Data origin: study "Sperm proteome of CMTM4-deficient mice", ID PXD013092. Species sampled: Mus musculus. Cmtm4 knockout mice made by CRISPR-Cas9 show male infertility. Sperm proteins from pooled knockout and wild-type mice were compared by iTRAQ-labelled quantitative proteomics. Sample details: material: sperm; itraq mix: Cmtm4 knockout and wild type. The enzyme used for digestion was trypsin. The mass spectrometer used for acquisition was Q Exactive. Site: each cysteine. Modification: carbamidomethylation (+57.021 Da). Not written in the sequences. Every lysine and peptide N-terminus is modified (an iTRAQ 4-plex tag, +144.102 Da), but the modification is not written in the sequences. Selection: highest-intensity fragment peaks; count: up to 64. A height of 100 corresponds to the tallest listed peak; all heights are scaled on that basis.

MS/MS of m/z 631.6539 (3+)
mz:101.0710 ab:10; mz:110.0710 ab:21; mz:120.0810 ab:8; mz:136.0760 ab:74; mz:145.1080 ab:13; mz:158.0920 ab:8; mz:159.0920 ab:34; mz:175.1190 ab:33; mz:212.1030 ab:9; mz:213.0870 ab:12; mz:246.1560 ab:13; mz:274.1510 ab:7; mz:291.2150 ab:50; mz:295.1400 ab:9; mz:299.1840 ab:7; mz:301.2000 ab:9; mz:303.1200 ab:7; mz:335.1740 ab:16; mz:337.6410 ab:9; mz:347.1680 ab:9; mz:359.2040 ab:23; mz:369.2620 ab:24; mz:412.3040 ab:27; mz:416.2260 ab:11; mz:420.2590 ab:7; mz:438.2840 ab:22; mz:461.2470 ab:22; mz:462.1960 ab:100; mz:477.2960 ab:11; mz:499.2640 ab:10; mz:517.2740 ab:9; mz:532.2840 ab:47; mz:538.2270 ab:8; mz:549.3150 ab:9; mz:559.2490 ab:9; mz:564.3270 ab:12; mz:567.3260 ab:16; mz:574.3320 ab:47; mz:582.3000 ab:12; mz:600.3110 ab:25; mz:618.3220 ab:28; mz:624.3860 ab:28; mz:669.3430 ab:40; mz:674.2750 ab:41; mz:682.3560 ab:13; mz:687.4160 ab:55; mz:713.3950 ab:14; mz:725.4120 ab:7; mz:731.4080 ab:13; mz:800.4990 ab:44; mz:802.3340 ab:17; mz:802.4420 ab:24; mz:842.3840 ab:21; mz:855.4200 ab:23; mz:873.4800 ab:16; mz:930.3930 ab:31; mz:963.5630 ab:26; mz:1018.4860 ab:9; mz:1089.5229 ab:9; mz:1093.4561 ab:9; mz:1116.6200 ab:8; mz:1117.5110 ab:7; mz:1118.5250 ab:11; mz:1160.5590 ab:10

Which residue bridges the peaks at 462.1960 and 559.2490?
A difference of 97.0530 is observed; it matches proline (P), residue mass 97.0528.

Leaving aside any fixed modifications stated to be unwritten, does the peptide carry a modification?
Negative.

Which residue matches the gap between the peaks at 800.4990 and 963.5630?
Observed 163.0640, residue mass 163.0633, matched to tyrosine (Y).

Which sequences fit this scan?
SDDPDQQYLILNTAR (99%)

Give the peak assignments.
175.1190 [y1 +R]; 246.1560 [y2 +A]; 461.2470 [y4 +NT]; 574.3320 [y5 +L]; 687.4160 [y6 +I]; 800.4990 [y7 +L]; 963.5630 [y8 +Y]; 347.1680 [b2 +SD]; 462.1960 [b3 +D]; 559.2490 [b4 +P]; 674.2750 [b5 +D]; 802.3340 [b6 +Q]; 930.3930 [b7 +Q]; 1093.4561 [b8 +Y]; 158.0920 [y1-17]; 213.0870 [int DP]; 101.0710 [imm Q]; 136.0760 [imm Y]; 145.1080 [cleaved tag]

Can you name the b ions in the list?
b2, b3, b4, b5, b6, b7 and b8.